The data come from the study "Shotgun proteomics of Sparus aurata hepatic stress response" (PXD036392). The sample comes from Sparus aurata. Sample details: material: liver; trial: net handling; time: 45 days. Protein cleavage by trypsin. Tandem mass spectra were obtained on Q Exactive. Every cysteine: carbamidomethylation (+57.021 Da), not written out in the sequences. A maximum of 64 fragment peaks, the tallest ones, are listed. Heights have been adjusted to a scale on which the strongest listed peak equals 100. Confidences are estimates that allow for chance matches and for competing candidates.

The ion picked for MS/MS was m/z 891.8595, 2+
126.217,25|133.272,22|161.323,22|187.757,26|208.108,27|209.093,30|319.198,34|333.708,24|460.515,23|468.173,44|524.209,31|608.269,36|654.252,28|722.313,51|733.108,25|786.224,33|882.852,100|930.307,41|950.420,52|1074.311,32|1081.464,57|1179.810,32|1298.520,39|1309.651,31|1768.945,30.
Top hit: QPSGDGCMDLNECTAK (90%)
Modifications: only the fixed ones; Chemical formula: C68H111N21O29S3; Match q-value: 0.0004; Protein match: Fibrillin-1 (FBN1, A0A671W8Z4); Position in protein: 2351-2366; Taxon: Sparus aurata; Residues whose order the peaks leave open: Q1-D5, G6-C7, D9-L10, E12-C13, T14-K16
Peak assignments:
m/z 208.108: b2-H2O
m/z 209.093: b2-NH3
m/z 319.198: y3
m/z 468.173: b5-NH3
m/z 524.209: b6-H2O
m/z 608.269: y5
m/z 722.313: y6
m/z 882.852: precursor-H2O^2
m/z 930.307: b9-H2O
m/z 950.420: y8
m/z 1081.464: y9
m/z 1298.520: y11